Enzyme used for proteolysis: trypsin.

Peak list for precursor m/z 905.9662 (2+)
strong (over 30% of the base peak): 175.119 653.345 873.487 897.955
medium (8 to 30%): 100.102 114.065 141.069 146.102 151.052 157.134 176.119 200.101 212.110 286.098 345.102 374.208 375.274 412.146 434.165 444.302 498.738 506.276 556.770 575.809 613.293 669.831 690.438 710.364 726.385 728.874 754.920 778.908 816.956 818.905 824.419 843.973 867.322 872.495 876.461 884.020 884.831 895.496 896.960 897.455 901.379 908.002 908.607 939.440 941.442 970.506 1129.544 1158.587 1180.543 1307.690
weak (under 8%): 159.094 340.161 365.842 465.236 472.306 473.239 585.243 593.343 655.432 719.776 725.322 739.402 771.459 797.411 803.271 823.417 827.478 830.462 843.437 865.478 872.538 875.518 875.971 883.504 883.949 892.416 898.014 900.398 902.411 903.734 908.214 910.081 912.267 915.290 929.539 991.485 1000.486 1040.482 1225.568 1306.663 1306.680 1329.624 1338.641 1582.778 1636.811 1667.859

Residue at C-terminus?
Arginine, R.

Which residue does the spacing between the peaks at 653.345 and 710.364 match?
gap=57.019; residue=glycine (G); residue mass=57.021

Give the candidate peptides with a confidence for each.
1. (tmt)-EFFGNDTANIVQAR [0.99]

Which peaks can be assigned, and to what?
y1 = 175.119 | y3 = 374.208 | internal-FGND = 434.165 | b2 = 506.276 | b3 = 653.345 | b4 = 710.364 | y7 = 771.459 | b5 = 824.419 | y8 = 872.495 | precursor-H2O++ = 896.960 | precursor-NH3++ = 897.455 | precursor-NH3++ isotope = 897.955 | b6 = 939.440 | y9-NH3 = 970.506 | b7 = 1040.482 | y11 = 1158.587 | b9 = 1225.568 | b10 = 1338.641 | b13 = 1636.811